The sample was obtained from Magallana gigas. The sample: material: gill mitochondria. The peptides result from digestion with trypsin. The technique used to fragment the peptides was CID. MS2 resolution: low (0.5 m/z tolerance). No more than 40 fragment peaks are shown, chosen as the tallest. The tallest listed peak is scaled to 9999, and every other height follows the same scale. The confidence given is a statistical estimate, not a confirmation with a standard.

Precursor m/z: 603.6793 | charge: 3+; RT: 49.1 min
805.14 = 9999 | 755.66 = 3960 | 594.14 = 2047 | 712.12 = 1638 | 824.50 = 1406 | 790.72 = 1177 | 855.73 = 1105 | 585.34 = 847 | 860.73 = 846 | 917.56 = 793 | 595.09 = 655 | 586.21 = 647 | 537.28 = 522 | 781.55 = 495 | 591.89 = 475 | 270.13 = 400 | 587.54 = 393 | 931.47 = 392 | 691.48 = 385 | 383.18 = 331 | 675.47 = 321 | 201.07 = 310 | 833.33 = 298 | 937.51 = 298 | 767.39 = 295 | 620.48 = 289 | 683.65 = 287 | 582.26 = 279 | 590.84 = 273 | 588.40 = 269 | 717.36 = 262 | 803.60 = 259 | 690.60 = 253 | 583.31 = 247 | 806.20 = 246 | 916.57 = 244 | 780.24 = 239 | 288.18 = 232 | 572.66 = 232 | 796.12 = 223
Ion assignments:
y5 585.34
y7 +PV 781.55
y13^2+ 683.65
y14^2+ +G 712.12
y15^2+ +S 755.66
y16^2+ +V 805.14
y17^2+ +T 855.73
Top candidate: VTVSGDGLSLVPVNRPAK 0.90
PTMs: none
Molecular formula: C79H137N23O25
Monoisotopic mass: 1808.0156 Da
Precursor mass error: +0.3 ppm
Intensity explained: 54%
Backbone bonds with an ion: 7 of 17
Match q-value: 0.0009
Order taken from the database: D6-V11, P12-V13, N14-K18